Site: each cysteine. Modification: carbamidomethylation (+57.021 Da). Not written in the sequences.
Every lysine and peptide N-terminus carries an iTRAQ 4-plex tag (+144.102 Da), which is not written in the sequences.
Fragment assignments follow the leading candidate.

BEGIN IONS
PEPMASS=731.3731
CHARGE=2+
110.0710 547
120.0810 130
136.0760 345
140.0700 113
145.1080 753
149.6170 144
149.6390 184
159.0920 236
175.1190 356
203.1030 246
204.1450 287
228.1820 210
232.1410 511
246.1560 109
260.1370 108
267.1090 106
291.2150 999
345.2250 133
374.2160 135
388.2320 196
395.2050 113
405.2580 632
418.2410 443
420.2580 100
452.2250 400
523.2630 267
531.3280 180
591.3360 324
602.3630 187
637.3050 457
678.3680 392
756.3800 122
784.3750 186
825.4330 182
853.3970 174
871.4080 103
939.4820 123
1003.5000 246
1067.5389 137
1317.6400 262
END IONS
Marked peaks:
ion	m/z
y(1) +K	291.2150
y(2) +N	405.2580
y(3) +W	591.3360
y(4) +S	678.3680
y(5) +F	825.4330
y(6) +N	939.4820
y(8) +GA	1067.5389
b(1) +S	232.1410
b(2) +Y	395.2050
b(3) +G	452.2250
b(4) +A	523.2630
b(5) +N	637.3050
b(6) +F	784.3750
b(7) +S	871.4080
y(2)-17	388.2320
b(7)-18	853.3970
a(1)	204.1450
a(6)	756.3800
immonium F	120.0810
immonium Y	136.0760
immonium W	159.0920
intact tag	145.1080
Rank 1: SYGANFSWNK
Probability: 0.99
Modifications: only the fixed ones; Calculated monoisotopic mass: 1460.7292 Da; Precursor error: +1.7 ppm; Bonds covered: 9 of 9; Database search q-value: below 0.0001; Organism: Mus musculus; Measured neutral mass: 1460.732 Da; Residues the ladder does not order: none

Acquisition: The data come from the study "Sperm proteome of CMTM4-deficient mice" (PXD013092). Organism of origin: Mus musculus. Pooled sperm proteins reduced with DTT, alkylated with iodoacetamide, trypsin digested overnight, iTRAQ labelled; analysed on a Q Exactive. Sample details: material: sperm; itraq mix: Cmtm4 knockout and wild type. The proteins underwent trypsin digestion. MS used: Q Exactive.